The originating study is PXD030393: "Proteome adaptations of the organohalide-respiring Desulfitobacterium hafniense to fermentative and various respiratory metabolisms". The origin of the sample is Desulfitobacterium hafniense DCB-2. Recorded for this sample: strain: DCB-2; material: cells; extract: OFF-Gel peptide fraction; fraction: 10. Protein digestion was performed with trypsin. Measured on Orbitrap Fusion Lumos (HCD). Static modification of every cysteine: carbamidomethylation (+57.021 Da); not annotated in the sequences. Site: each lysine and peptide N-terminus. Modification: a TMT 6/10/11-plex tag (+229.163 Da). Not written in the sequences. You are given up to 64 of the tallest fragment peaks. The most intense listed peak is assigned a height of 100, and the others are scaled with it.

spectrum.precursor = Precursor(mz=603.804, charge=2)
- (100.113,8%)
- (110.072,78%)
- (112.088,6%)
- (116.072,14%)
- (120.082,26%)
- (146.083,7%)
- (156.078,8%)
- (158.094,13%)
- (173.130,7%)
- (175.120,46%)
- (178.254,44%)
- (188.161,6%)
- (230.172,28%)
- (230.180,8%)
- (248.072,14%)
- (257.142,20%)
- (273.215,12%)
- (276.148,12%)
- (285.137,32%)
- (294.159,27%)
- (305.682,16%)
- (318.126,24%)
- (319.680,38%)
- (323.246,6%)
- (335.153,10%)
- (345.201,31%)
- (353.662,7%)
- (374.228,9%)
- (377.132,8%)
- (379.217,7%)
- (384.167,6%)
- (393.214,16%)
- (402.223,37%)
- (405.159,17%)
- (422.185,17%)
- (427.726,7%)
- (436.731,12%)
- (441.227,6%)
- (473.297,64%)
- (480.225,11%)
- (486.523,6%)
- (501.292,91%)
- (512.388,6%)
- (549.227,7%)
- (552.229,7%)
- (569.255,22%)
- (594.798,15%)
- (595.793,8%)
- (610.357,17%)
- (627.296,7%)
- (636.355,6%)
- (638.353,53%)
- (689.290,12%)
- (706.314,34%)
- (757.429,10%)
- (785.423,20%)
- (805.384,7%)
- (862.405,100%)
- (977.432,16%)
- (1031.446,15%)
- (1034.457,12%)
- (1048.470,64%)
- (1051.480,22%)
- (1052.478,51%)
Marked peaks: 110.072 immonium H, 112.088 immonium R-NH3, 120.082 immonium F, 158.094 y1-NH3, 175.120 y1, 230.172 cleaved tag, 248.072 internal SC, 257.142 internal HF-CO, 285.137 internal HF, 294.159 internal GVH, 318.126 y2-NH3, 319.680 b4++, 335.153 y2, 345.201 b1, 353.662 y5++, 374.228 a2, 393.214 b5++, 402.223 b2, 405.159 y3-NH3, 422.185 y3, 427.726 b6-H2O++, 436.731 b6++, 441.227 internal GVHF, 473.297 a3, 501.292 b3, 552.229 y4-NH3, 569.255 y4, 594.798 prec-H2O++, 610.357 a4, 638.353 b4, 689.290 y5-NH3, 706.314 y5, 757.429 a5, 785.423 b5, 805.384 y6, 862.405 y7
First choice: DGVHFSCR, probability 0.99
Formula: C48[13C]4H80N15[15N]O15S | Monoisotopic mass: 1205.5814 Da | Share of listed intensity explained: 71% | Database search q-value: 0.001 | Protein: Nitrite and sulphite reductase 4Fe-4S region (Dhaf_0868, B8FX45) | Residues: 141-148 | Species: Desulfitobacterium hafniense